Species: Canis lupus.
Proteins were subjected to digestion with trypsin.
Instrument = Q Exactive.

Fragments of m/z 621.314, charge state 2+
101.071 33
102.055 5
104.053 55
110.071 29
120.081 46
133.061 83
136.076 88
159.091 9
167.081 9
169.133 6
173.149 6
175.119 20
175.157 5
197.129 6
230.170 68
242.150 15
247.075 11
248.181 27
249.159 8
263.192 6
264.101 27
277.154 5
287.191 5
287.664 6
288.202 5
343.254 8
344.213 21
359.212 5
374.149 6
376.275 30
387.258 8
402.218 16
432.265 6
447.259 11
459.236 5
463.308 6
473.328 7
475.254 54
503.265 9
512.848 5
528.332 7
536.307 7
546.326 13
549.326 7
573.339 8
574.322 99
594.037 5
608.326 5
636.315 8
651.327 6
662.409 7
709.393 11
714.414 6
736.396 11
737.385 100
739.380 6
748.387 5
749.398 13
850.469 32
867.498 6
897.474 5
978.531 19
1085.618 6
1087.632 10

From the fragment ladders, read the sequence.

Precursor at m/z 621.314 and 2+, hence neutral mass 1240.613 Da.

Take a proton (1.007) as the start and read the b series from the N-terminus:
b1 344.213: +343.206 = N with the terminal +229.16
b2 475.254: +131.041 = M
b3 574.322: +99.068 = V
b4 737.385: +163.063 = Y
b5 850.469: +113.084 = L/I
b6 978.531: +128.062 = Q
Taking water and the last b ion from MH+ leaves 245.08 = a gap that fits M + N (order open)

Result: [+229.1629]-NMVYLQ[245.08 Da], incomplete where a mass is shown. L stands for leucine or isoleucine, which have the same mass.

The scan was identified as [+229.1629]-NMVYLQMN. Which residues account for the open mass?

MN weighs 245.083, for the gap of 245.08.
The peptide's calculated mass is 1240.615 Da.

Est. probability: 99%
Identified fragments: 101.071 is immonium Q, 104.053 is immonium M, 133.061 is y1, 136.076 is immonium Y, 230.170 is intact tag, 242.150 is int. LQ, 247.075 is y2-NH3, 249.159 is int. YL-CO, 264.101 is y2, 277.154 is int. YL, 344.213 is b1, 374.149 is y3-H2O, 447.259 is a2, 475.254 is b2, 546.326 is a3, 574.322 is b3, 709.393 is a4, 737.385 is b4, 850.469 is b5, 978.531 is b6